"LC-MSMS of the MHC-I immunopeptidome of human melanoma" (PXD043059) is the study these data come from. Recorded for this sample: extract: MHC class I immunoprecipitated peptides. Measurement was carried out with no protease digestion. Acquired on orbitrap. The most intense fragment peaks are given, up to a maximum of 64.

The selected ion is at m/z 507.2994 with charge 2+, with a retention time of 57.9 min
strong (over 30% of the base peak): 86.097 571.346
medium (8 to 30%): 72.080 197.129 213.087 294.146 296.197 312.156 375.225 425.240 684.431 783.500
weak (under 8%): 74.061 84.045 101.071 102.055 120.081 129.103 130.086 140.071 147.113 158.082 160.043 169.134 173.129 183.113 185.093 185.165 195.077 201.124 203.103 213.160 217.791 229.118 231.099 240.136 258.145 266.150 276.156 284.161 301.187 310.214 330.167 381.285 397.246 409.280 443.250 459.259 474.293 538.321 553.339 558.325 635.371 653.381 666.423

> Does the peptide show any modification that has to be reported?
No, nothing to report.

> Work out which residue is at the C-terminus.
K, lysine.

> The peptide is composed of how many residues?
It contains 9 residues.

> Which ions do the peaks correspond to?
147.113 -> y1; 276.156 -> y2; 375.225 -> y3; 474.293 -> y4; 571.346 -> y5; 684.431 -> y6; 783.500 -> y7; 231.099 -> b2; 330.167 -> b3; 443.250 -> b4; 129.103 -> y1-18; 130.086 -> y1-17; 258.145 -> y2-18; 553.339 -> y5-18; 666.423 -> y6-18; 213.087 -> b2-18; 312.156 -> b3-18; 425.240 -> b4-18; 102.055 -> a1; 203.103 -> a2; 169.134 -> int. PV-28; 173.129 -> int. TV-28; 183.113 -> int. TV-18; 185.165 -> int. VL-28; 197.129 -> int. PV; 201.124 -> int. TV; 213.160 -> int. VL; 229.118 -> int. VE; 296.197 -> int. PVV; 310.214 -> int. VLP; 409.280 -> int. VLPV; 72.080 -> immonium V; 74.061 -> immonium T; 84.045 -> immonium E-18; 86.097 -> immonium L/I

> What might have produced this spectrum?
ETVLPVVEK (confidence 99%)

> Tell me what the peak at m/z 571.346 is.
The signal at m/z 571.346 corresponds to y5, namely the last 5 residues (PVVEK), charge 1+.

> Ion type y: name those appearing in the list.
y1, y2, y3, y4, y5, y6 and y7.